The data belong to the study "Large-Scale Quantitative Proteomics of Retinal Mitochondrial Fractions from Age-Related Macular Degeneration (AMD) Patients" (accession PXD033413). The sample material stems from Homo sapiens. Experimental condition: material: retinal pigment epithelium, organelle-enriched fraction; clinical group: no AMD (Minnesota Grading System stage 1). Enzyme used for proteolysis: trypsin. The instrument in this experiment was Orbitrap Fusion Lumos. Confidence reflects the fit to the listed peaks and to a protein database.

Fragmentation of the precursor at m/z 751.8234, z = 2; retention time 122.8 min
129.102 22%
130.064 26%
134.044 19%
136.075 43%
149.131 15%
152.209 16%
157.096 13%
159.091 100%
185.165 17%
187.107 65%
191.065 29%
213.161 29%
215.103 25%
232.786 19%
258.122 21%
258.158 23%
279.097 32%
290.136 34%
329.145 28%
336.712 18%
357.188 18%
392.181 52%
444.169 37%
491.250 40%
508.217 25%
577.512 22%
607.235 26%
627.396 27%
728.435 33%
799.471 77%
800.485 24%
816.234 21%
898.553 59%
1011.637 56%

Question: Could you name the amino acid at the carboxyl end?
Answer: Aspartate, symbol D.

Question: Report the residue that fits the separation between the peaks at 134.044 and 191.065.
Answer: The separation is 57.021, consistent with glycine (G) at residue mass 57.021.

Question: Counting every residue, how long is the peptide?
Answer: 13 residues.

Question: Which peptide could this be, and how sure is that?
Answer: DVNDYVSYAWVGD
Estimated probability: 0.99
Not ruled out: nothing close

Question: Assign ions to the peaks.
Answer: 134.04 -> y1, 136.08 -> Y immonium, 159.09 -> W immonium, 187.11 -> a2, 191.07 -> y2, 215.10 -> b2, 290.14 -> y3, 329.15 -> b3, 357.19 -> AWV internal, 444.17 -> b4, 508.22 -> SYAW internal, 607.24 -> b5

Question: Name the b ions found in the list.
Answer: b2, b3, b4 and b5.

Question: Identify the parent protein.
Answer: Inositol polyphosphate 5-phosphatase K (INPP5K, Q9BT40), residues 372 to 384.

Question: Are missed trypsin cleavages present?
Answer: Count: 0.

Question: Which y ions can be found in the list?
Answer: y1, y2 and y3.